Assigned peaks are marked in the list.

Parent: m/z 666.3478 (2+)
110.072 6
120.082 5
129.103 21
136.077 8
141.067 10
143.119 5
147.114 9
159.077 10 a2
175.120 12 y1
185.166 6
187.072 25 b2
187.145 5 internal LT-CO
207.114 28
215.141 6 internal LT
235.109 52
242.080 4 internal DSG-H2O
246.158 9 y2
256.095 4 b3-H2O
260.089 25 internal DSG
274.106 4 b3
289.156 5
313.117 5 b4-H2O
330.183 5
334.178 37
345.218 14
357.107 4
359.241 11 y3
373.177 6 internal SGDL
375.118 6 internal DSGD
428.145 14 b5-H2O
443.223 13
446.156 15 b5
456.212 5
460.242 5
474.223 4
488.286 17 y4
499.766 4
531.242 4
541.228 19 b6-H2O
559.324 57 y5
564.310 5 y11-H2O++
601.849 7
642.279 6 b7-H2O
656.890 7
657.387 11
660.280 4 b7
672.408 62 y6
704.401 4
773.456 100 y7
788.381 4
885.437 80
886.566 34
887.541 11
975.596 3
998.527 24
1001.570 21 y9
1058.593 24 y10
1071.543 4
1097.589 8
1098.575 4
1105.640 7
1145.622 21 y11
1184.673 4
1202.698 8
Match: ADSGDLTLAEIAR
Est. probability: 99%
Other contenders: -
Modified residues: none; Monoisotopic mass: 1330.6729 Da; Explained intensity: 52%; From protein: Flavinylation-associated cytochrome domain-containing protein (C3Y92_02755, A0A4P6HI78); Neutral mass: 1330.681 Da
Likely also present: SFVLPDNVDPTK/2 at m/z 666.35, with 147.114: y1, 235.109: b2, 334.178: b3, 345.218: y3, 460.242: y4, 788.381: y7, 885.437: y8, 998.527: y9, 1097.589: y10

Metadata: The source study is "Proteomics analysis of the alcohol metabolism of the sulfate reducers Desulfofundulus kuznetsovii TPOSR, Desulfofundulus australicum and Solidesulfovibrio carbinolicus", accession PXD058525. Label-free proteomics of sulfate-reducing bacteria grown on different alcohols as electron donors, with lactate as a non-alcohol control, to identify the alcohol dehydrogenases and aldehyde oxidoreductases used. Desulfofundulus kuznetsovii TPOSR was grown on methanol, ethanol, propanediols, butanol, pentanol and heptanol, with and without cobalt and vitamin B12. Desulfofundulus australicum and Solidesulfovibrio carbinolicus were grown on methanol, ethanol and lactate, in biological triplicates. Sample details: material: cells; genotype: wild type; treatment: electron donor: methanol; dose: 20 mM; medium: sulfate basal medium with cobalt and vitamin B12; time: mid-exponential phase. Proteolysis: trypsin. The instrument in this experiment was Orbitrap Exploris 480; ions were fragmented by HCD.